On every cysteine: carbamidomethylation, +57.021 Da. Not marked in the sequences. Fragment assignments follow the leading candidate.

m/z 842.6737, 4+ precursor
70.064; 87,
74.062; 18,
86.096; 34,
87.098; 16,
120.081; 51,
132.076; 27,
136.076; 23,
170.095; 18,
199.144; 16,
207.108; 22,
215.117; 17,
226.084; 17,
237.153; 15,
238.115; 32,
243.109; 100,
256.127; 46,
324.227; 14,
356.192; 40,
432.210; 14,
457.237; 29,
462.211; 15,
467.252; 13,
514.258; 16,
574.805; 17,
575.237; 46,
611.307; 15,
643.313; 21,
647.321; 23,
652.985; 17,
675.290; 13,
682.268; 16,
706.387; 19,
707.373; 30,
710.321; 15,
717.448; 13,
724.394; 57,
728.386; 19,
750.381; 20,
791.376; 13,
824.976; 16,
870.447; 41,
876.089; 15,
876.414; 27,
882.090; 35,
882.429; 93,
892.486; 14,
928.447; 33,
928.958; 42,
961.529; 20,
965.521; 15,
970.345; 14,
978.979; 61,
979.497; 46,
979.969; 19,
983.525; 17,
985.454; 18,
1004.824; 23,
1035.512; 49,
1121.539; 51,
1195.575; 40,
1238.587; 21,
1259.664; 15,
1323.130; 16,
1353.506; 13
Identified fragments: 870.447 (y8), 983.525 (y9 +L), 1259.664 (y11 +LY), 928.447 (y16(2+)), 978.979 (y17(2+) +T), 652.985 (y17(3+)), 1035.512 (y18(2+) +L), 1121.539 (y20(2+) +GD), 1238.587 (y22(2+) +SF), 882.090 (y24(3+) +PA), 1004.824 (y28(3+)), 243.109 (b2 +NQ), 356.192 (b3 +L), 457.237 (b4 +T), 514.258 (b5 +G), 611.307 (b6 +P), 724.394 (b7 +I), 892.486 (b9 +PA), 965.521 (y9-H2O), 226.084 (b2-NH3), 706.387 (b7-H2O), 707.373 (b7-NH3), 215.117 (a2), 256.127 (internal-TGP), 70.064 (imm P), 86.096 (imm L/I), 120.081 (imm F), 136.076 (imm Y), 882.429 (y24(3+) iso1)
Possible sequences: {"NQLTGPIPASFGDLTGDNFYLYLSHNQLSGK": 0.90}
Chemical formula: C152H227N39O48; Calculated mass: 3366.6521 Da; Mass error: +4.0 ppm; Matched intensity: 60%; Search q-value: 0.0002; Order not fixed by the main ion series: N1-Q2, P8-A9, S10-F11, G12-D13, G16-Y20, L21-Y22, S24-K31

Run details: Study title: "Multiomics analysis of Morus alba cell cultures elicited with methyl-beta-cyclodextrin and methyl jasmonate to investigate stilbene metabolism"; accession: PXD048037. Derived from Morus alba. The sample: material: suspension culture cells; extract: total protein, phenol extraction, tryptic digest; time: 48 h. Protease: trypsin. Which instrument and fragmentation? 6550 iFunnel Q-TOF LC/MS and CID.